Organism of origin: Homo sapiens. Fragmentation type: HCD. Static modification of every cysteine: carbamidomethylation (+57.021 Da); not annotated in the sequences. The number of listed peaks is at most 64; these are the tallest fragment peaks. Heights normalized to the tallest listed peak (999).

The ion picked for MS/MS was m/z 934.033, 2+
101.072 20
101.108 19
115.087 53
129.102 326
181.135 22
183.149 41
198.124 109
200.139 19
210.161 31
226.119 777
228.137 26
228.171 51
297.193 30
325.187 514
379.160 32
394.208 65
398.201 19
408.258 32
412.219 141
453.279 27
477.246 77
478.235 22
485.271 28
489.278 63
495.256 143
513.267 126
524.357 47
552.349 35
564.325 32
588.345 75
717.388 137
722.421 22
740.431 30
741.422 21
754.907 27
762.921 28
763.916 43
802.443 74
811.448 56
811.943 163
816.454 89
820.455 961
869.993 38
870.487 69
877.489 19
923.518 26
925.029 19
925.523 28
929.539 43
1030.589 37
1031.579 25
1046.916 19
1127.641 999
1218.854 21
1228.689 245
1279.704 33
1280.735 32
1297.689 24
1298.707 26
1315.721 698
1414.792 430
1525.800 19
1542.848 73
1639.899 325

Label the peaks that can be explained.
* 489.278 = y4
* 588.345 = y5
* 717.388 = y6
* 816.454 = y7
* 929.539 = y8
* 1030.589 = y9
* 1127.641 = y10
* 564.325 = y10 2+
* 1228.689 = y11
* 1315.721 = y12
* 1414.792 = y13
* 1542.848 = y14
* 1639.899 = y15
* 820.455 = y15 2+
* 869.993 = y16 2+
* 228.171 = b2
* 453.279 = b4
* 552.349 = b5
* 740.431 = b7
* 762.921 = y14-H2O 2+
* 811.448 = y15-H2O 2+
* 811.943 = y15-NH3 2+
* 210.161 = b2-H2O
* 722.421 = b7-H2O
* 101.108 = a1
* 524.357 = a5
* 925.029 = precursor-H2O 2+
* 925.523 = precursor-NH3 2+
* 198.124 = int(PQ-CO)
* 226.119 = int(PQ)
* 325.187 = int(VPQ)
* 412.219 = int(PQVS)
* 513.267 = int(PQVST)
* 101.072 = imm(Q)
* 870.487 = y16 2+ isotope

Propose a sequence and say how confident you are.
- KVPQVSTPTLVEVSRNL: 0.99